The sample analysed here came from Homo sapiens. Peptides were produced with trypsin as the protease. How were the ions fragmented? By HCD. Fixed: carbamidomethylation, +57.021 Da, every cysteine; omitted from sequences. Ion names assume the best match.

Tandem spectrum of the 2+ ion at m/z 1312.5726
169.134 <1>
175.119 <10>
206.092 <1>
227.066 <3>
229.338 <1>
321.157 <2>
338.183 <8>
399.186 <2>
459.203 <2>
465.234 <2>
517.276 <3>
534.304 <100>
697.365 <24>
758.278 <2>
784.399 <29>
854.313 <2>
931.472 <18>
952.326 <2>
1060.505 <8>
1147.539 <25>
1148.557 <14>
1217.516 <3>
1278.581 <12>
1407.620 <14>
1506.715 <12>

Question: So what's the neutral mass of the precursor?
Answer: 2623.131 Da, the result of (m/z minus 1.00728) times 2.

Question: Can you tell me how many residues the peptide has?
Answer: 22 residues long.

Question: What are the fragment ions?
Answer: 175.119 (y1 +R); 338.183 (y2 +Y); 534.304 (y4 +PV); 697.365 (y5 +Y); 784.399 (y6 +S); 931.472 (y7 +F); 1060.505 (y8 +E); 1147.539 (y9 +S); 1278.581 (y10 +M); 1407.620 (y11 +E); 1217.516 (b11); 321.157 (y2-NH3); 517.276 (y4-NH3); 399.186 (b4-H2O); 758.278 (b7-NH3)

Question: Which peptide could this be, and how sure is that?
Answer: SSLEDNEDDIVEMSEFSYPVYR
Certainty: 0.99

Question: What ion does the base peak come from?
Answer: What appears at m/z 534.304 is y4, namely the last 4 residues (PVYR), charge 1+.

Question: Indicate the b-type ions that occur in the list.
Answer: b11.